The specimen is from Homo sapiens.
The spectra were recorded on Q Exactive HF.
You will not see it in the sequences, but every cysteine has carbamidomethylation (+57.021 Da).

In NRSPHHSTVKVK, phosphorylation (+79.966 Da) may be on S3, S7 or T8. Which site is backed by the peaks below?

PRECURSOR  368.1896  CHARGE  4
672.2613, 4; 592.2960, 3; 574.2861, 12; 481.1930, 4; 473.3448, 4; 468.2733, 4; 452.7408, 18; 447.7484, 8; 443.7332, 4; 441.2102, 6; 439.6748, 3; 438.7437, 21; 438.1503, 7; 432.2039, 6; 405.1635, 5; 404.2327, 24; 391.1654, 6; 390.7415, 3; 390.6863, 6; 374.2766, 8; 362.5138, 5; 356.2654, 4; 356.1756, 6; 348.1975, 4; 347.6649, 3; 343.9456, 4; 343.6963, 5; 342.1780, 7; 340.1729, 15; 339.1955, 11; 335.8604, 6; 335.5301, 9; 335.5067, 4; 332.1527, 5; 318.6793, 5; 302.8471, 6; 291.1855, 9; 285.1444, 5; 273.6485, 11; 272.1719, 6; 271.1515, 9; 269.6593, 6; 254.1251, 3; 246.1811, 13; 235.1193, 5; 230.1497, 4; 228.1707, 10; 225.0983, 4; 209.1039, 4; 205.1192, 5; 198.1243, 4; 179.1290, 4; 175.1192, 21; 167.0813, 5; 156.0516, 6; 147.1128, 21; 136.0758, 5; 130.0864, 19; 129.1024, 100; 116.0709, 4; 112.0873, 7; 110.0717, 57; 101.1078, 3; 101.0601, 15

NRS(+79.97)PHHSTVKVK, with S3 as the site. On the basis of b_6++ at 405.1635, b_3 at 438.1503 and b_5 at 672.2613, the site that fits is S3, not S7. b_6++ at 405.1635, b_3 at 438.1503 and b_5 at 672.2613 will fit S3 but will not fit T8.

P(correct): 0.98
Matched peaks: y_1-H2O 129.10; Imm-H 110.07; y_1 147.11; y_1-NH3 130.09; b_3-H3PO4 340.17; y_2 246.18; b_5-H3PO4 574.29; y_2-H2O 228.17; b_2 271.15; y_3 374.28; b_3 438.15; Imm-R-NH3 112.09; b_6-H3PO4++ 356.18; prec-H3PO4++++ 343.70; b_6++ 405.16; y_3-H2O 356.27; b_5 672.26; y_4 473.34; y_8++ 468.27; prec-H3PO4++++ 13C 343.95; y_3-NH3++ 179.13; b_2-NH3 254.13; Imm-K 101.11; b_7-H2O++ 439.67; y_7-H2O++ 390.74